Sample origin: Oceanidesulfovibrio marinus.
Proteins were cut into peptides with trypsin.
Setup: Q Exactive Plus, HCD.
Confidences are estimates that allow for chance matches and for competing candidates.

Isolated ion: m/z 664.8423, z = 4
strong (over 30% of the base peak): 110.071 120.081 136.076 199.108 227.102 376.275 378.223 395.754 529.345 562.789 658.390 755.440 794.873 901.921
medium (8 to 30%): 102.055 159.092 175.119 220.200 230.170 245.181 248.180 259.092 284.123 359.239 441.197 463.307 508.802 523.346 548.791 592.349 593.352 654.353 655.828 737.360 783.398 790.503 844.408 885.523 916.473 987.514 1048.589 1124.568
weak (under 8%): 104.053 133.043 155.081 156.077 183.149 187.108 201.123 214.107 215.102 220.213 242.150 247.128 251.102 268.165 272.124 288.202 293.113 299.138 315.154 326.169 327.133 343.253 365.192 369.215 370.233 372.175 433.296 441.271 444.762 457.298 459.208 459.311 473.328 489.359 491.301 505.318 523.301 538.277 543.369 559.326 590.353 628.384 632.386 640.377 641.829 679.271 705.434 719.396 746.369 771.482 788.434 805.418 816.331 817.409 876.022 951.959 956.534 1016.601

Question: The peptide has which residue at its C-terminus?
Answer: Arginine, written R.

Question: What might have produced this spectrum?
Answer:
- [+229.1629]-LNC[+57.0215]EAVAHWYDVDVPEGIALR: very strong

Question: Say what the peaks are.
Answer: 378.223 y7 2+, 755.440 y7, 136.076 imm Y, 901.921 b13 2+, 529.345 y5, 227.102 int(PE), 794.873 b11 2+, 562.789 b8 2+, 110.071 imm H, 658.390 y6, 199.108 int(PE-CO), 655.828 b9 2+, 987.514 b7, 175.119 y1, 230.170 intact tag, 159.092 imm W, 441.197 int(DVPE), 737.360 b10 2+, 102.055 imm E, 359.239 y3, 916.473 b6, 1124.568 b8, 844.408 b12 2+, 284.123 int(PEG), 817.409 b5, 343.253 b1, 369.215 y7-H2O 2+, 457.298 b2, 215.102 int(DV), 288.202 y2, 187.108 int(DV-CO), 746.369 b4, 242.150 int(AVA), 133.043 imm C(cam), 640.377 y6-H2O, 326.169 int(VPE)